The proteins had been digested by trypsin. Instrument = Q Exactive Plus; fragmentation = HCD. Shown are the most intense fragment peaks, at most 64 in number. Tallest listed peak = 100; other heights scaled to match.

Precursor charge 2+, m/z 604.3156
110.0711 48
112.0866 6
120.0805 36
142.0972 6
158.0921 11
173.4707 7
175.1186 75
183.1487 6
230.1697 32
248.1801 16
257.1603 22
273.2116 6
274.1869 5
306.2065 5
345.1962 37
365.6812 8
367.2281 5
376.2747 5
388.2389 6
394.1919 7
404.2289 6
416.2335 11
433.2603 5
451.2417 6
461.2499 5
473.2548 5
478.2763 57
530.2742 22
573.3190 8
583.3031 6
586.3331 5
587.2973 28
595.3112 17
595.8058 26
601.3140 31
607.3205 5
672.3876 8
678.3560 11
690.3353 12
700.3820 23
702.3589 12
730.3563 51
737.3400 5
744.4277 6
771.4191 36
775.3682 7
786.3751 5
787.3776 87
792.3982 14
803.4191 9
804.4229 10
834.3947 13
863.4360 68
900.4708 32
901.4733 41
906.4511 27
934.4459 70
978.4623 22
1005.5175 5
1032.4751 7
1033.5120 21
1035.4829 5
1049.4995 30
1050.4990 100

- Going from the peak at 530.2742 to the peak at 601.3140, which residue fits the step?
  The peaks are 71.0398 apart, matching alanine (A) with residue mass 71.0371.

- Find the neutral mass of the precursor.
  Taking the proton mass 1.00728 off the m/z and then multiplying by 2 gives 1206.617 Da.

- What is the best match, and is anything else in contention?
  (tmt)-DANAEGFVR (very strong)

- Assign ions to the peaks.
  112.0866 R-NH3 immonium; 120.0805 F immonium; 158.0921 y1-NH3; 175.1186 y1; 230.1697 intact tag; 257.1603 y2-NH3; 274.1869 y2; 345.1962 b1; 388.2389 a2; 404.2289 y3-NH3; 416.2335 b2; 461.2499 y4-NH3; 478.2763 y4; 530.2742 b3; 573.3190 a4; 583.3031 b4-H2O; 595.3112 p-H2O++; 595.8058 p-NH3++; 601.3140 b4; 607.3205 y5; 678.3560 y6; 702.3589 a5; 730.3563 b5; 775.3682 y7-NH3; 787.3776 b6; 792.3982 y7; 863.4360 y8; 906.4511 a7; 934.4459 b7; 1005.5175 a8; 1033.5120 b8

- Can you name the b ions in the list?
  b1, b2, b3, b4, b5, b6, b7 and b8.

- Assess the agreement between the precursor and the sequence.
  m/z calculated: 604.3171. Resulting error: -2.4 ppm.